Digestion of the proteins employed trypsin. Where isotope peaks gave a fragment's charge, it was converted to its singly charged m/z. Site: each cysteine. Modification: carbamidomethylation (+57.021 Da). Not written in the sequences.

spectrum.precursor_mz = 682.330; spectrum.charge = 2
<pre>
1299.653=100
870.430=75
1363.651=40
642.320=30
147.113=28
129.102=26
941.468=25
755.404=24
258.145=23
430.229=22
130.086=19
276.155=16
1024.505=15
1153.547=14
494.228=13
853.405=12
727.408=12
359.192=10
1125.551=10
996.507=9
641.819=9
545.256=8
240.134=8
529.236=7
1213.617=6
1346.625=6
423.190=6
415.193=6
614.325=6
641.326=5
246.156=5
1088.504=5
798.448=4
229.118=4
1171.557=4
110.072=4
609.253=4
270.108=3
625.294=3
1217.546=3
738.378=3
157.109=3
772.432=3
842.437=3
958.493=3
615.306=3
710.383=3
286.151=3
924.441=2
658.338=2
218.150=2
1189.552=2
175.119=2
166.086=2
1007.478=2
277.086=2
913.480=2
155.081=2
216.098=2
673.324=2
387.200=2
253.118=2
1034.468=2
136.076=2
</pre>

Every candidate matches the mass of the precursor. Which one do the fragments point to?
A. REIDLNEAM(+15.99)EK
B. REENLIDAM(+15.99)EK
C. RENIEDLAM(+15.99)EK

Option B, REENLIDAM(+15.99)EK.

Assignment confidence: 99%
Assigned peaks: {"y1-H2O": 129.102, "y1-NH3": 130.086, "y1": 147.113, "int ID": 229.118, "y2-H2O": 258.145, "y2": 276.155, "int M(+15.99)E": 277.086, "b2": 286.151, "y3-CH4SO": 359.192, "a3": 387.200, "b3": 415.193, "y3": 423.190, "y4-CH4SO": 430.229, "y4": 494.228, "b4": 529.236, "y5-CH4SO": 545.256, "y5": 609.253, "a5": 614.325, "b5-NH3": 625.294, "b5": 642.320, "y6-CH4SO": 658.338, "p-H2O^2": 673.324, "a6": 727.408, "b6-NH3": 738.378, "b6": 755.404, "a7": 842.437, "b7-NH3": 853.405, "b7": 870.430, "b8-NH3": 924.441, "b8": 941.468, "b9-CH4SO": 1024.505, "b9": 1088.504, "b10-CH4SO": 1153.547, "a10": 1189.552, "b10": 1217.546, "p": 1363.651}